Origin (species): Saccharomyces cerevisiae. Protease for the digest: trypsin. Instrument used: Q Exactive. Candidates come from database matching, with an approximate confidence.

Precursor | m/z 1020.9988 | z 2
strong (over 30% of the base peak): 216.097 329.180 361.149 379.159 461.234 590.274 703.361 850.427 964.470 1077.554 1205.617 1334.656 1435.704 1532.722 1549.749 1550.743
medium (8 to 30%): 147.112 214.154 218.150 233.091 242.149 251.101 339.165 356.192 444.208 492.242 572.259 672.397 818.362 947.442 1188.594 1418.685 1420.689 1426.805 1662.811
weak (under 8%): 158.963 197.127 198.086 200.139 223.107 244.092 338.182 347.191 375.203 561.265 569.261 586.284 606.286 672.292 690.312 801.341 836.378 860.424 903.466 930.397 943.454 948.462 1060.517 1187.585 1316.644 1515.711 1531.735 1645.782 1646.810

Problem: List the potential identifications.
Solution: YSQLNTEQINFLENEAK
Confidence in the match: 0.99

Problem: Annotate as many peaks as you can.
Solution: 147.112: y1+, 198.086: internal-SQ-H2O, 200.139: y2-H2O+, 214.154: internal-QL-CO, 216.097: internal-SQ, 218.150: y2+, 223.107: a2+, 233.091: b2-H2O+, 242.149: internal-QL, 244.092: internal-EN, 251.101: b2+, 329.180: y3-H2O+, 347.191: y3+, 356.192: internal-QLN, 361.149: b3-H2O+, 375.203: internal-INF, 379.159: b3+, 444.208: y4-NH3+, 461.234: y4+, 492.242: b4+, 590.274: y5+, 606.286: b5+, 690.312: b6-NH3+, 703.361: y6+, 818.362: b7-H2O+, 836.378: b7+, 850.427: y7+, 947.442: y8-NH3+, 964.470: y8+, 1060.517: y9-NH3+, 1077.554: y9+, 1188.594: y10-NH3+, 1205.617: y10+, 1316.644: y11-H2O+, 1334.656: y11+, 1418.685: y12-NH3+, 1435.704: y12+, 1531.735: y13-H2O+, 1532.722: y13-NH3+, 1549.749: y13+, 1550.743: y13+ isotope

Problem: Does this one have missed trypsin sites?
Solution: No site was missed.

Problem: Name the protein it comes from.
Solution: Uncharacterized protein YMR160W (YMR160W, Q03823), residues 111 to 127.